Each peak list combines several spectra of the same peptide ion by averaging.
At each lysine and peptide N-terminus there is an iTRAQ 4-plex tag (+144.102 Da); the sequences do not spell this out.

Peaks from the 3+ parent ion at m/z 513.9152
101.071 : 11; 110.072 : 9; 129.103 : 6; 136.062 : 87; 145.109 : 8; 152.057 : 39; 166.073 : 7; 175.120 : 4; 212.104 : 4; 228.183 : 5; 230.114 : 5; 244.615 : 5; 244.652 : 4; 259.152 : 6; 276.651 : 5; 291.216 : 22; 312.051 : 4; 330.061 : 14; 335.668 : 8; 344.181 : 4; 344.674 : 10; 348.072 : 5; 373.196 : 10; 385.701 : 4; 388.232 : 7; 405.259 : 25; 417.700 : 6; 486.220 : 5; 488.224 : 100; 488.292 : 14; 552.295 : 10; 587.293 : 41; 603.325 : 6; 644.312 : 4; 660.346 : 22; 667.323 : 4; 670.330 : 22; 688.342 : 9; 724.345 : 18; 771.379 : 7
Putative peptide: NNDVTQGDM(ox)NK
Est. probability: 99%
Modifications: oxidation on M9; Chemical formula: C55[13C]6H102N18[15N]2O24S; Share of listed intensity explained: 61%; Bonds covered: 10 of 10; Stretches of unproven order: none
Peaks accounted for: 101.071 [immonium Q] | 145.109 [tag ion] | 212.104 [int TQ-H2O] | 230.114 [int TQ] | 244.652 [y3-CH4SO++] | 259.152 [b1+] | 276.651 [y3++] | 291.216 [y1+] | 373.196 [b2+] | 388.232 [y2-NH3+] | 405.259 [y2+] | 417.700 [y6-H2O++] | 488.224 [b3+] | 488.292 [y3-CH4SO+] | 552.295 [y3+] | 587.293 [b4+] | 603.325 [y4-CH4SO+] | 660.346 [a5+] | 667.323 [y4+] | 670.330 [b5-H2O+] | 688.342 [b5+] | 724.345 [y5+]

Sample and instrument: Biological source: Plasmodium falciparum. Fragmentation mode: HCD.